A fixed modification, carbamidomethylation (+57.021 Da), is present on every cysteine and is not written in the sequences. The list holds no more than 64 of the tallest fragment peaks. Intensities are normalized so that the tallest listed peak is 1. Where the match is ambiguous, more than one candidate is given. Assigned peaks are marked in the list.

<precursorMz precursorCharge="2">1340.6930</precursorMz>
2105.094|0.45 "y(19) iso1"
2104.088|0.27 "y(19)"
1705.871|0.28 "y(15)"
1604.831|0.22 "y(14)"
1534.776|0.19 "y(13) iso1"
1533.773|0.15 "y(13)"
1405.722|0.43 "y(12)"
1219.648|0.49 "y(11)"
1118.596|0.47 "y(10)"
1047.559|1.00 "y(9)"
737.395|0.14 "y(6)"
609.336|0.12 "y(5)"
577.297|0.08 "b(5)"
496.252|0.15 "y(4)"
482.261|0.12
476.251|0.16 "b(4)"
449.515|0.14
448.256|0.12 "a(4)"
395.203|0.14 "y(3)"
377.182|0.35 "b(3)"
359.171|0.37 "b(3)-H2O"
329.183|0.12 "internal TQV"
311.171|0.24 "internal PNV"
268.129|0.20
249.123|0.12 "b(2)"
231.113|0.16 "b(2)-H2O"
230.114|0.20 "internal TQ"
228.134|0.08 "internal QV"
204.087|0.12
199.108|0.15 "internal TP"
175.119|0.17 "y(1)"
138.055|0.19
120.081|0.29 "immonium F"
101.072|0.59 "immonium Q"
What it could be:
1. FTQVTPTSLTAQWTAPNVQLTGYR 0.99
Calculated monoisotopic mass: 2679.3657 Da
Mass error: +2.2 ppm
Intensity explained: 91%
Backbone bonds with an ion: 16 of 23
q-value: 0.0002
Source protein: Fibronectin (FN1, Q28377)
Residues: 1821-1844
Observed mass: 2679.371 Da

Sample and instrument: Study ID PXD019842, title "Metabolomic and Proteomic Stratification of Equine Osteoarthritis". The sample is from Equus caballus. Digestion of the proteins employed trypsin. Acquired on Q Exactive.